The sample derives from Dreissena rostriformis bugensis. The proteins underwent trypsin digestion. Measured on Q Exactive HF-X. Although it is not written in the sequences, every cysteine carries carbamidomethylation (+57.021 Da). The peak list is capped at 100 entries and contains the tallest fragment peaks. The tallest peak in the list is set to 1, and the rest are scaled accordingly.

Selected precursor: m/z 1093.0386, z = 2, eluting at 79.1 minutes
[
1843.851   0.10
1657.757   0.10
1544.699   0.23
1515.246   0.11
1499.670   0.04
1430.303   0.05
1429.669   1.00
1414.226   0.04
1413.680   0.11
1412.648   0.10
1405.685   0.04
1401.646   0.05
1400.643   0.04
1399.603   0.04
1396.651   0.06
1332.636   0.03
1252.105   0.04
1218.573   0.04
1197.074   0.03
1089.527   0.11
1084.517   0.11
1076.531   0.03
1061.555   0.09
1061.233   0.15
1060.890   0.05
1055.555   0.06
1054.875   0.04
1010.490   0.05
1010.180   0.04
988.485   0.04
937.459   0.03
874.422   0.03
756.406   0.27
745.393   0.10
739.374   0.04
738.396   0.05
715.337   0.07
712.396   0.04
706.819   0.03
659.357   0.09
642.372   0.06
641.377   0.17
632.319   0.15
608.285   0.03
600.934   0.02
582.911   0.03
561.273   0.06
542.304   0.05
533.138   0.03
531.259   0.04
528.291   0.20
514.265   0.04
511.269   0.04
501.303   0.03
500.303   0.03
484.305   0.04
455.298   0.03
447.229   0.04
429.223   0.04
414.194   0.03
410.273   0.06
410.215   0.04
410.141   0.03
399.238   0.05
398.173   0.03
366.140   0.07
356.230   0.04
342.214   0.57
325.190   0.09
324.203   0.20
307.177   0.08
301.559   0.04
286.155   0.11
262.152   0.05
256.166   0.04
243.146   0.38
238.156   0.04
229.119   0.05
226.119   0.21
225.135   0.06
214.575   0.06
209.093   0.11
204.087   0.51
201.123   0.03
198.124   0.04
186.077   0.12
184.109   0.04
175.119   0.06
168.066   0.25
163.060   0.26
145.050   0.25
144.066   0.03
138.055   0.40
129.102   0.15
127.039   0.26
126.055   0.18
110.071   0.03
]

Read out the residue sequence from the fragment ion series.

Converting the precursor at m/z 1093.0386 (2+) to neutral mass gives 2184.063 Da.

Reading the y ions from the C-terminus, with water plus a proton (19.018) as the start:
y1 175.119: +156.101 = R
y2 262.152: +87.033 = S
y4 447.229: +185.077 = maybe A + N, or G + Q; order not shown
y5 561.273: +114.044 = N
y6 632.319: +71.046 = A
y7 745.393: +113.074 = L/I
y8 874.422: +129.029 = E
y9 988.485: +114.063 = N
y10 1089.527: +101.042 = T
y11 1218.573: +129.046 = E
y13 1429.669: +211.096 = maybe N + P; order not shown
y14 1544.699: +115.030 = D
y16 1843.851: +299.152 = maybe L/I + W; order not shown
From the end of the y ladder to the whole peptide (MH+): 341.22 = residues left unassigned

b series, N-terminal end first, starting from the mass of a proton (1.007):
b2 243.146: +242.139 = maybe E + L/I, or K + N; order not shown
b3 342.214: +99.068 = V
b4 528.291: +186.077 = W
b5 641.377: +113.086 = L/I
b6 756.406: +115.029 = D

These steps get as far as [242.139 Da]VWLD[211.096 Da]ETNELAN[185.077 Da]SR, leaving the gaps open. Each L may be isoleucine.

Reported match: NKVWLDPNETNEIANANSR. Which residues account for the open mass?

NK accounts for the 242.139 gap (calc. 242.138).
PN accounts for the 211.096 gap (calc. 211.096).
AN accounts for the 185.077 gap (calc. 185.080).
Peptide mass: 2184.056 Da (calculated).

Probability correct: 99%
Marked peaks:
175.119 → y1
201.123 → LD-CO internal
225.135 → b2-H2O
226.119 → b2-NH3
229.119 → LD internal
243.146 → b2
262.152 → y2
286.155 → VW internal
324.203 → b3-H2O
325.190 → b3-NH3
342.214 → b3
399.238 → VWL internal
429.223 → y4-H2O
447.229 → y4
511.269 → b4-NH3
514.265 → VWLD internal
528.291 → b4
561.273 → y5
632.319 → y6
641.377 → b5
706.819 → y13-NH3++
715.337 → y13++
738.396 → b6-H2O
739.374 → b6-NH3
745.393 → y7
756.406 → b6
874.422 → y8
988.485 → y9
1084.517 → prec-NH3++
1089.527 → y10
1218.573 → y11
1332.636 → y12
1412.648 → y13-NH3
1429.669 → y13
1544.699 → y14
1657.757 → y15
1843.851 → y16